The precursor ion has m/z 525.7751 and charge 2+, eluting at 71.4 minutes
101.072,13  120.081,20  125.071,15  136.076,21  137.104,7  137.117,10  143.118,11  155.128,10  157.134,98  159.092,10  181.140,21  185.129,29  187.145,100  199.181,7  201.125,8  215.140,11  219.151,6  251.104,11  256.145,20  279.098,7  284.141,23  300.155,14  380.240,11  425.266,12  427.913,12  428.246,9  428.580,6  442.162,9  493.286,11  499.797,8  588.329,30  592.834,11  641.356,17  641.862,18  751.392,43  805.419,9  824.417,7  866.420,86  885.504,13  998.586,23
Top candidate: ALDYYMLR[Label:13C(6)]
Reliability: confident
Runners-up: none
PTMs: a heavy SILAC label on R8; Elemental formula: C42[13C]6H73N11O13S; Theoretical neutral mass: 1049.5311 Da; Order not fixed by the main ion series: A1-L2, M6-L7
Assignments: immonium Y = 136.076, a2 = 157.134, y1 = 181.140, b2 = 185.129, int DY-CO = 251.104, int DY = 279.098, b3 = 300.155, y3 = 425.266, int DYY = 442.162, y4 = 588.329, y5 = 751.392, y6 = 866.420

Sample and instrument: Source organism: Homo sapiens. Recorded for this sample: strain: SNU-16; material: cells; health: stomach cancer; fraction: fraction 6. Cleavage enzyme: trypsin. Acquisition details: instrument Q Exactive, fragmentation HCD.